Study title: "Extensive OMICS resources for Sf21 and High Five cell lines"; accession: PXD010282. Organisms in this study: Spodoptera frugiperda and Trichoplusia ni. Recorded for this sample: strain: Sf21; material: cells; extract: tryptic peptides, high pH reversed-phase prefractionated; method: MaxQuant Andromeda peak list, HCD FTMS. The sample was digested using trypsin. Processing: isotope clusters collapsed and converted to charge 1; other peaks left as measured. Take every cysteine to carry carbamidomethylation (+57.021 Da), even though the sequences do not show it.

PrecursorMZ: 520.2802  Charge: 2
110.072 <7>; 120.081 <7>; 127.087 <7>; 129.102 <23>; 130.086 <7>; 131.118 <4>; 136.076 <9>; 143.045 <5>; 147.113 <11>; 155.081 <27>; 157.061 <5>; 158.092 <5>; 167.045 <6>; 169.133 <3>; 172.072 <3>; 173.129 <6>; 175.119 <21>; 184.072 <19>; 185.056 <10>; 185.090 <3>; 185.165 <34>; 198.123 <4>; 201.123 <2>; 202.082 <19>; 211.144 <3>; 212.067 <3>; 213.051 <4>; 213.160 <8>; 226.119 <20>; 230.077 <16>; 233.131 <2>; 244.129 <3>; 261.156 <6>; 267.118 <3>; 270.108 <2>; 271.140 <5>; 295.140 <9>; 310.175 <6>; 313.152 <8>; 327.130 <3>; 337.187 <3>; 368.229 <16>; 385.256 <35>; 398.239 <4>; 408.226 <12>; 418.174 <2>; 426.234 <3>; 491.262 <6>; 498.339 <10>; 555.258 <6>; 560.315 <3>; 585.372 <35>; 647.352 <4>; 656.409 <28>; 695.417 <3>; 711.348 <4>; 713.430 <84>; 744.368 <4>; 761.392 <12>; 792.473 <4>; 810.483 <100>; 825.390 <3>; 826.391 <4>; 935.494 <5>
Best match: NDPGASIPLR (almost certain)
Modifications: none | Precursor error: +0.0 ppm | Intensity explained: 63% | Bonds covered: 7 of 9 | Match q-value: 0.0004 | Source protein: phosphatidylinositol-3,5-bisphosphate 3-phosphatase (LOC118274483, A0A2H1V9A1) | Taxon: Spodoptera frugiperda | Measured neutral mass: 1038.546 Da | Order not fixed by the main ion series: N1-D2, P8-L9
Fragment annotation: {"127.09": "int(PG-CO)", "155.08": "int(PG)", "158.09": "y1-NH3", "173.13": "int(SI-CO)", "175.12": "y1", "201.12": "int(SI)", "202.08": "a2", "211.14": "int(IP)", "212.07": "b2-H2O", "213.05": "b2-NH3", "226.12": "int(PGA)", "230.08": "b2", "270.11": "int(DPG)", "313.15": "int(PGAS)", "327.13": "b3", "368.23": "y3-NH3", "385.26": "y3", "426.23": "int(PGASI)", "498.34": "y4", "585.37": "y5", "656.41": "y6", "695.42": "y7-H2O", "713.43": "y7", "792.47": "y8-H2O", "810.48": "y8"}